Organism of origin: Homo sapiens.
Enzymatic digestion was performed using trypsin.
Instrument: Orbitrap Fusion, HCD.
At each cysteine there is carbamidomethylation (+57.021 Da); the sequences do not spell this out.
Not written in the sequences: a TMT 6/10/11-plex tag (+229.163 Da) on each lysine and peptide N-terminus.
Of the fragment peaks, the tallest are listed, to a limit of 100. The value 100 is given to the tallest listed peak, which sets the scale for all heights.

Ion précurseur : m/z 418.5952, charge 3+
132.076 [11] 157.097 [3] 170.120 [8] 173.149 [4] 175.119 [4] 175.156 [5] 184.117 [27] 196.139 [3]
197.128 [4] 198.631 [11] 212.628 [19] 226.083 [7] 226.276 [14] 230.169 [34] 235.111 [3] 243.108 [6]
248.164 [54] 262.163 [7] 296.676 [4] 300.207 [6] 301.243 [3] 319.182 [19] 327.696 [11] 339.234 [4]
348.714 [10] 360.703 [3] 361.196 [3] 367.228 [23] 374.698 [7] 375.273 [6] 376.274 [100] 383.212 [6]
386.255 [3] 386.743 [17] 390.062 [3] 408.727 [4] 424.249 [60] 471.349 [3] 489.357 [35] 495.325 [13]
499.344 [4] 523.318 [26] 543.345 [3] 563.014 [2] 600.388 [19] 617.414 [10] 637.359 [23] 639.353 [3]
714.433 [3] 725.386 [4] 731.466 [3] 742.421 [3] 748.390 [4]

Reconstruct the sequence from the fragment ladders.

Given a precursor m/z of 418.5952 and a charge of 3+, the neutral mass equals 1252.764 Da.

The y series goes from the C-terminus, and its starting value is water plus a proton (19.018):
y1 376.274: +357.256 = K(+229.16)
y2 489.357: +113.083 = L/I
y3 617.414: +128.057 = Q
y4 731.466: +114.052 = N
Between the last y ion and the whole peptide (MH+): 522.31 = a mass that would fit H + R, after taking off the terminal +229.16

b series | from N-terminus | start H+ (1.007):
b1 367.228: +366.221 = H with the terminal +229.16
b2 424.249: +57.021 = G
b3 523.318: +99.069 = V
b4 637.359: +114.041 = N
From the last b ion to the whole peptide (MH+ - H2O): 598.40 = an unread stretch

Matched to HGVNQLK, 1252.766 Da calc. Telling L from I takes more than these masses.

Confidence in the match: 0.99
Marked peaks: [(376.274, "y1"), (489.357, "y2"), (617.414, "y3"), (731.466, "y4"), (367.228, "b1"), (184.117, "b1 2+"), (424.249, "b2"), (212.628, "b2 2+"), (523.318, "b3"), (262.163, "b3 2+"), (637.359, "b4"), (319.182, "b4 2+"), (383.212, "b5 2+"), (471.349, "y2-H2O"), (600.388, "y3-NH3"), (714.433, "y4-NH3"), (748.390, "b5-NH3"), (374.698, "b5-NH3 2+"), (339.234, "a1"), (495.325, "a3"), (157.097, "internal-GV"), (243.108, "internal-NQ"), (230.169, "cleaved tag")]